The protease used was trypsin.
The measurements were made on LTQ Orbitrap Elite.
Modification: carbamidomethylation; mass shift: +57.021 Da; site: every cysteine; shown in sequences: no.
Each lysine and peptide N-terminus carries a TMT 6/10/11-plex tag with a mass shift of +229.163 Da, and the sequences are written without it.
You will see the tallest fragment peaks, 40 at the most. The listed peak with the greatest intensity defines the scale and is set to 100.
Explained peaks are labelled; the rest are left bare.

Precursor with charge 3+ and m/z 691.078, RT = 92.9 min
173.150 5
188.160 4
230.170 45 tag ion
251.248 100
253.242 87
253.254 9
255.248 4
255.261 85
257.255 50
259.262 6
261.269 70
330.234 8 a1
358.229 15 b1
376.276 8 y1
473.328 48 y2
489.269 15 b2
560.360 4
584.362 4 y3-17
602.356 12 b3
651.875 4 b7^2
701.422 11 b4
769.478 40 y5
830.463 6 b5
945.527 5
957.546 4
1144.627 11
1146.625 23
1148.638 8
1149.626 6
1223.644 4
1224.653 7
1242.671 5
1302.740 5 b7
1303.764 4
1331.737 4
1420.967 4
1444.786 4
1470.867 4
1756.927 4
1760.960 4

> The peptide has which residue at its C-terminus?
It is lysine (K).

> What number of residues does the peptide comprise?
12 residues.

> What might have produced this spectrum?
QMIVEKDPAQPK
Confidence in the match: 99%

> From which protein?
Peroxin-19 (MGAL_10B046529, A0A8B6H8H9), residues 133 to 144.

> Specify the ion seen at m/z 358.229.
The identity of the m/z 358.229 peak is b1: the first residue (Q), charge 1+.

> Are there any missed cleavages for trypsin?
Missed cleavage count: 1; located after K6.

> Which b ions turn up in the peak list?
b1, b2, b3, b4, b5 and b7.